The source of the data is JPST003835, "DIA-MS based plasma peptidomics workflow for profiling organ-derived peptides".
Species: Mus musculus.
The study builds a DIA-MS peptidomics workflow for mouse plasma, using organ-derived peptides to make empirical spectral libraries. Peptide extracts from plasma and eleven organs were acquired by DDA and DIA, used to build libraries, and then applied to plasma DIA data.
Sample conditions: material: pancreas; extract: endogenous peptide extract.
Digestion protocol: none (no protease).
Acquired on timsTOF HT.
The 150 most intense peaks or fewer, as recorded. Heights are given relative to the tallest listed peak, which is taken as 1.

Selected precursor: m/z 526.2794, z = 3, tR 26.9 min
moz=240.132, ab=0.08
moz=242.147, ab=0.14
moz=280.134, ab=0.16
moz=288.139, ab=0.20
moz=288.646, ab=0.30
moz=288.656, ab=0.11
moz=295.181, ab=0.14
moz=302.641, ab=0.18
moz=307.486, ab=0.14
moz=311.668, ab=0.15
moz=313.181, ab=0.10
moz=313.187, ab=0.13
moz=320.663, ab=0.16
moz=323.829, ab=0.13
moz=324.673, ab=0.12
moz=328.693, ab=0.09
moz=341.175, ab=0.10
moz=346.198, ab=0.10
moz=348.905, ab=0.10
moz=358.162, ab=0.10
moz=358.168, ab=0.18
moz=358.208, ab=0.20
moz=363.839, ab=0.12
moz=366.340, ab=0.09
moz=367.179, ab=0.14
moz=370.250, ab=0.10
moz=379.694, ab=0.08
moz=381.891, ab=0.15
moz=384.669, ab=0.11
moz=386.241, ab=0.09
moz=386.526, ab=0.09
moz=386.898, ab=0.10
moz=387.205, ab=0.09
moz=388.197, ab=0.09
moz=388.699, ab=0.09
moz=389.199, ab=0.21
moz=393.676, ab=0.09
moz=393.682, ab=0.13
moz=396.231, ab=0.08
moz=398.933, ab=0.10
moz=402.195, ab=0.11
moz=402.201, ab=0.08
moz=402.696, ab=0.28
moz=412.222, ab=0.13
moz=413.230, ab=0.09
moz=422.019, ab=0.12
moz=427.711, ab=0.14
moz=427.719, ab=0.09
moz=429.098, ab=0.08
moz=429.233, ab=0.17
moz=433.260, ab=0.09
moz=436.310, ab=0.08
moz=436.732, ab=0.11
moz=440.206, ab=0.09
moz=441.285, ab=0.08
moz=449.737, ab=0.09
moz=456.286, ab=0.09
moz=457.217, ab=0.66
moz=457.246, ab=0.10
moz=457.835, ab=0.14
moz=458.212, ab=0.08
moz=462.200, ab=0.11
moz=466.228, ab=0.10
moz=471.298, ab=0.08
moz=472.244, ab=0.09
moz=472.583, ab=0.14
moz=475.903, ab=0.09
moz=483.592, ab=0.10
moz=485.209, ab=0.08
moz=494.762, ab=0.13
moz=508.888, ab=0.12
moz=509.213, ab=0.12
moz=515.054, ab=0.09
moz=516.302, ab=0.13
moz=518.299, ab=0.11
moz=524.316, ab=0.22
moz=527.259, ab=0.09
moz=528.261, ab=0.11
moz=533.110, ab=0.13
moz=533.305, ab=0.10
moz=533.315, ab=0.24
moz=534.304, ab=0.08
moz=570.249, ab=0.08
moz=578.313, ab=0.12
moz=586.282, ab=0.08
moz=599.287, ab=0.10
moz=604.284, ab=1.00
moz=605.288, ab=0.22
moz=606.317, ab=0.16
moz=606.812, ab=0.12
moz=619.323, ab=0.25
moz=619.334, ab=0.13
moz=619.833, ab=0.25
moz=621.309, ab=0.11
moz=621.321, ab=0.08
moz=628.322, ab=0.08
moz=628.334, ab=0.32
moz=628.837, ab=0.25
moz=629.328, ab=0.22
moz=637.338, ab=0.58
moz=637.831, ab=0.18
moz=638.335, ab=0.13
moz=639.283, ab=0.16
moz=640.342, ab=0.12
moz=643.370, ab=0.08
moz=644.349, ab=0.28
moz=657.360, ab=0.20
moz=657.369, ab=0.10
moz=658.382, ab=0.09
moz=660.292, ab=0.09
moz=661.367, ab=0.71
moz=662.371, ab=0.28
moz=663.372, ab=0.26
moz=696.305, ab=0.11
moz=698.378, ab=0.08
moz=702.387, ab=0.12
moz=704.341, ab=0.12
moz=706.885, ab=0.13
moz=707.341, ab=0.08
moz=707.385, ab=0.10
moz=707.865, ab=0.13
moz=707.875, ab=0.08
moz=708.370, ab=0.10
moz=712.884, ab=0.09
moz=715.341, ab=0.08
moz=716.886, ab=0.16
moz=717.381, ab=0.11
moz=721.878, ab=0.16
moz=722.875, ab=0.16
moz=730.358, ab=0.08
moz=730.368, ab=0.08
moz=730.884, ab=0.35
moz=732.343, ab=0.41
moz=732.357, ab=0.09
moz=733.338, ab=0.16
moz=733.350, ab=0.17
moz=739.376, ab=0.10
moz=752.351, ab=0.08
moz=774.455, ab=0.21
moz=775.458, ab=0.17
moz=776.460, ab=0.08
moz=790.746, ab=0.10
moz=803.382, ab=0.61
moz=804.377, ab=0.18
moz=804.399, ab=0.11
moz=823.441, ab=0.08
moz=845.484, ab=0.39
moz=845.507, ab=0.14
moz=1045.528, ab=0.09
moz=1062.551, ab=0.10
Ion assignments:
b5 2+: 302.641
internal QAL: 313.187
b6-NH3 2+: 358.162
internal QKT: 358.208
y3-H2O: 387.205
b7-NH3 2+: 393.682
b7 2+: 402.195
internal ALQK: 441.285
b8-H2O 2+: 449.737
b4: 457.217
internal DFQA: 462.200
y4: 533.305
b5-H2O: 586.282
b5: 604.284
b5 13C: 605.288
b11-H2O 2+: 628.334
b11-H2O 2+ 13C: 628.837
b11 2+: 637.338
y5-NH3: 644.349
y5: 661.367
y5 13C: 662.371
b12 2+: 730.368
b6: 732.343
b6 13C: 733.350
y6: 774.455
y6 13C: 775.458
y6 13C2: 776.460
b7: 803.382
y7: 845.484
First choice: GRQDFQALQKTWV
Confidence in the match: 99%
PTMs: none
Molecular formula: C71H109N21O20
Calculated mass: 1575.8158 Da
Precursor mass error: +0.4 ppm
Matched intensity: 34%
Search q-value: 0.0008
Protein: Keratinocyte-associated protein 3 (Krtcap3, Q8K177)
Protein's organism: Mus musculus
Neutral mass: 1575.816 Da
Stretches of unproven order: G1-D4, K10-T11